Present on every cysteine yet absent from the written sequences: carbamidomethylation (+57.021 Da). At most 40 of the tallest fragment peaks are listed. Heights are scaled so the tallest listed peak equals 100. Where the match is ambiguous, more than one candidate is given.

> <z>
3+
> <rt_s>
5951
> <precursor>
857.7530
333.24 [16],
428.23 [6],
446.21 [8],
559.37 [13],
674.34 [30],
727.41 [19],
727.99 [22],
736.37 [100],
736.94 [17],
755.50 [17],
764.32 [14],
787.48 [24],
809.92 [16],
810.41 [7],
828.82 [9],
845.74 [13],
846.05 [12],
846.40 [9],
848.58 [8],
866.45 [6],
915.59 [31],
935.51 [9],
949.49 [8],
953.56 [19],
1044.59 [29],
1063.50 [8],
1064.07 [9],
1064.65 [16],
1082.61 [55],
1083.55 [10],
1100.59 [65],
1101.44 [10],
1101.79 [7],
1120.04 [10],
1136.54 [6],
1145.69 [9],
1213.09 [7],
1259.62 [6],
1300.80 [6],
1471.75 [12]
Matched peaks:
ion	m/z
y3 +DAK	333.24
y4 +L	446.21
y5 +L	559.37
y6 +D	674.34
y7 +L	787.48
y8 +Q	915.59
y9 +E	1044.59
y10 +T	1145.69
y11 +N	1259.62
y13 +PD	1471.75
y13 2+	736.37
y14 2+ +F	809.92
y20 2+	1136.54
b4	428.23
b8	866.45
b9 +S	953.56
b10 +F	1100.59
b14 2+	764.32
b15 2+ +E	828.82
b17 2+ +QL	949.49
b20 2+ +DLL	1120.04
y13-H2O 2+	727.41
b9-H2O	935.51
b10-H2O	1082.61
b14-H2O 2+	755.50
b10 isotope	1101.44
Plausible peptides:
1) EGIQSTHISFPDNTEQLDLLDAK (0.99)
Modified residues: none
Elemental formula: C111H175N29O41
Monoisotopic mass: 2570.2500 Da
Error: -5.0 ppm
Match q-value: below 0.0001
Protein: Uncharacterized protein (AB1Y20_023197, A0AB34JER7)
Protein positions: 483-505
Organism: Prymnesium parvum
Neutral mass: 2570.237 Da

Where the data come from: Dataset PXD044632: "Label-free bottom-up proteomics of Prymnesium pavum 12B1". Sampled organism(s): Prymnesium parvum. Lyophilized cells lysed in urea/SDS buffer, sonicated, reduced (DTT), alkylated (IAA), trypsin digested; nanoLC C18 (150 mm) 183-min gradient, Orbitrap Fusion positive mode, data-dependent HCD with ion-trap MS2. Experimental condition: strain: 12B1; material: lyophilized cell pellet; extract: tryptic peptides (urea/SDS lysate). Enzyme used for proteolysis: trypsin. Which instrument and fragmentation? Orbitrap Fusion and CID. Fragments were measured at unit resolution, so match them within 0.5 m/z.